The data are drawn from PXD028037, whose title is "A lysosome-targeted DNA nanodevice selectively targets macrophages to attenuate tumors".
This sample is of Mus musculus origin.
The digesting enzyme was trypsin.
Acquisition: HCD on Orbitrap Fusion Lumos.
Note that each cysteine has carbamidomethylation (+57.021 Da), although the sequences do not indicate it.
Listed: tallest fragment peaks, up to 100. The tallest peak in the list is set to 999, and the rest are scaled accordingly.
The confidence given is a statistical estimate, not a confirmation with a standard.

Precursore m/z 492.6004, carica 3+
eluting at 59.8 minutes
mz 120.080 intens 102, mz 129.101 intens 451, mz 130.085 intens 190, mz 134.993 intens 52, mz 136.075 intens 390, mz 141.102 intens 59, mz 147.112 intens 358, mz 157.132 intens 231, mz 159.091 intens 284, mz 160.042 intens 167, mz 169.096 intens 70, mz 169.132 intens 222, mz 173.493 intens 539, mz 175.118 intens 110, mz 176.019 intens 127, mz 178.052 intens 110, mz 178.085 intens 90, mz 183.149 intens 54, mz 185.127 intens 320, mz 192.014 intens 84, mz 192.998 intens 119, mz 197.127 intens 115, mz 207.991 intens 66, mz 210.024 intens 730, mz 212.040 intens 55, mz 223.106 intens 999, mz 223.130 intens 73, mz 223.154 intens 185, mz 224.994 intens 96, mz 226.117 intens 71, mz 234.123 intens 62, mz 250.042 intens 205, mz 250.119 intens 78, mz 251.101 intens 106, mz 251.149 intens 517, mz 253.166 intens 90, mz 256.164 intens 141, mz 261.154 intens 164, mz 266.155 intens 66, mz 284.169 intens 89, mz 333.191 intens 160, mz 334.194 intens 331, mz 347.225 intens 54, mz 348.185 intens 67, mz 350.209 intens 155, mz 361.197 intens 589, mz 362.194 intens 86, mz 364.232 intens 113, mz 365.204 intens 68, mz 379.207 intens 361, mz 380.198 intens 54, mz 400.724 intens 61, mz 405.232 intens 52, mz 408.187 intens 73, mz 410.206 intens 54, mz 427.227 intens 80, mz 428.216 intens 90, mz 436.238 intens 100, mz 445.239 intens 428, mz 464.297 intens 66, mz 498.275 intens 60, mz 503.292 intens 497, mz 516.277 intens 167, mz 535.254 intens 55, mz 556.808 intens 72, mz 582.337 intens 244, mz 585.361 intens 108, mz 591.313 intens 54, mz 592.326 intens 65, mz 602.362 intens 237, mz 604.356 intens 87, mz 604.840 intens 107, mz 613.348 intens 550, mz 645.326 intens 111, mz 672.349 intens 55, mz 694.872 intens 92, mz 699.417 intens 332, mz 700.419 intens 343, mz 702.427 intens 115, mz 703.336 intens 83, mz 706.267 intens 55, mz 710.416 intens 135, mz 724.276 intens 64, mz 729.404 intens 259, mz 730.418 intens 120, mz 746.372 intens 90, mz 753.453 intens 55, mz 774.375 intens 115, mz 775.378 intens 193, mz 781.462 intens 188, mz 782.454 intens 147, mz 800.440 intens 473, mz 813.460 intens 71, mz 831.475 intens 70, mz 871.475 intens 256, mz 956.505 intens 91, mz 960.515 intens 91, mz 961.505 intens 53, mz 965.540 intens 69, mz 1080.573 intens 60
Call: SYLRPITEAPSNK, probability 99%
Mods: none | Calculated monoisotopic mass: 1474.7780 Da | Precursor mass error: +0.9 ppm | Explained intensity: 30% | Backbone bonds with an ion: 11 of 12 | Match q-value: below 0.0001 | Taxon: Mus musculus | Observed mass: 1474.779 Da
Fragment assignments:
| m/z | ion |
|---|---|
| 223.11 | a2 |
| 613.35 | y11²⁺ |
| 129.10 | y1-H2O |
| 445.24 | y4 |
| 136.08 | Imm-Y |
| 147.11 | y1 |
| 130.09 | y1-NH3 |
| 516.28 | y5 |
| 261.15 | y2 |
| 730.42 | b6 |
| 702.43 | a6 |
| 645.33 | y6 |
| 604.84 | y11-NH3²⁺ |
| 251.10 | b2 |
| 694.87 | y12²⁺ |
| 960.52 | b8 |
| 956.51 | y9 |
| 746.37 | y7 |
| 428.22 | y4-NH3 |
| 427.23 | y4-H2O |
| 556.81 | y10²⁺ |
| 813.46 | b7-H2O |
| 831.48 | b7 |
| 348.19 | y3 |
| 498.28 | y5-H2O |